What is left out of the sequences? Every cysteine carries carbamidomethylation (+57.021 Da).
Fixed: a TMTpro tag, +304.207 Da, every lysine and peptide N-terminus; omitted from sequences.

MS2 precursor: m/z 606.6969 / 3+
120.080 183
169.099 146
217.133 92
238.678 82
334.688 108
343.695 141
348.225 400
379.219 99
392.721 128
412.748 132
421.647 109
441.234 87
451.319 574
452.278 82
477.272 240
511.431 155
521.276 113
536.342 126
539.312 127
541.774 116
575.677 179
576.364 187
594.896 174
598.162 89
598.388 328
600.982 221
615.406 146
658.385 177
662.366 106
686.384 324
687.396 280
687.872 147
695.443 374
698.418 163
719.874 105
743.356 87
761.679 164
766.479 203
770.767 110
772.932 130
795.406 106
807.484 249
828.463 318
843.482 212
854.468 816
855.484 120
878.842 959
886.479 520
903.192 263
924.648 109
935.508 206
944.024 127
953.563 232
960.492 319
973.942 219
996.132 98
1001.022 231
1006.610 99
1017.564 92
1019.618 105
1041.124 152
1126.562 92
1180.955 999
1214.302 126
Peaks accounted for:
- y1 +K, 451.32
- y2 +F, 598.39
- y3 +P, 695.44
- y3(2+), 348.23
- y4 +A, 766.48
- b1 +F, 452.28
- b2 +S, 539.31
- b3 +F, 686.38
- b5 +PA, 854.47
- a3, 658.39
- imm F, 120.08
ID: FSFPAVVAPFK (prob. 0.99)
PTMs: only the fixed ones | Elemental formula: C78[13C]14H138N14[15N]4O19 | Calculated mass: 1817.0737 Da | Precursor mass error: -2.6 ppm | Share of listed intensity explained: 26% | Bonds covered: 8 of 10 | Neutral mass: 1817.069 Da

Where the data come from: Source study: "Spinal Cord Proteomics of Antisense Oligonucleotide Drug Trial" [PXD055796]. Origin (species): Homo sapiens. The sample: run type: fraction series; material: spinal cord tissue; extract: high-pH reversed-phase peptide fraction; fraction: 57. Proteins were subjected to digestion with trypsin. Fragmentation: HCD; instrument: Orbitrap Astral.